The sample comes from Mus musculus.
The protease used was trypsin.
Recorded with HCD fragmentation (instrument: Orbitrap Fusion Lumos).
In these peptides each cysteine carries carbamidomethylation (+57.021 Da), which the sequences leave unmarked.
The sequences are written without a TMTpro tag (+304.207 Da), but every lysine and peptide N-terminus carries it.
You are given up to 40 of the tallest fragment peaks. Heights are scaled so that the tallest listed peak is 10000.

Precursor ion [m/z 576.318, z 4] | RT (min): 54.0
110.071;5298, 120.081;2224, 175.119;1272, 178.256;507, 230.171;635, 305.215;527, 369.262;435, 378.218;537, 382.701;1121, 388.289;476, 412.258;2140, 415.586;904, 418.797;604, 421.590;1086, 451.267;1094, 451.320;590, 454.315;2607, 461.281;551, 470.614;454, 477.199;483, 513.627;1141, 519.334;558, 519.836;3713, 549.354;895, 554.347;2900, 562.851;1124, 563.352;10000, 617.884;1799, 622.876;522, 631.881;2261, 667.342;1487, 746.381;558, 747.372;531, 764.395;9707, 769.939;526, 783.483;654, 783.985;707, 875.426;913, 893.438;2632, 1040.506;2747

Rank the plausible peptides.
KVAMSHFEPSEYIR, almost certain, 99%

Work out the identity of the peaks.
ion	m/z
y1	175.119
y3	451.267
y5	667.342
y6	764.395
y6 2+	382.701
y7	893.438
y8	1040.506
b1 2+	369.262
b2 2+	418.797
b3 2+	454.315
b4 2+	519.836
b5 2+	563.352
b6 2+	631.881
b6 3+	421.590
b7 3+	470.614
b8 2+	769.939
b8 3+	513.627
y6-H2O	746.381
y6-NH3	747.372
y7-H2O	875.426
b5-H2O 2+	554.347
b6-H2O 2+	622.876
int(PSEY)	477.199
H immonium	110.071
F immonium	120.081
tag ion	305.215

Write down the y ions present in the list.
y1, y3, y5, y6, y7 and y8.

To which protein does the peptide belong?
Aconitate hydratase, mitochondrial (Aco2, Q99KI0), residues 31 to 44.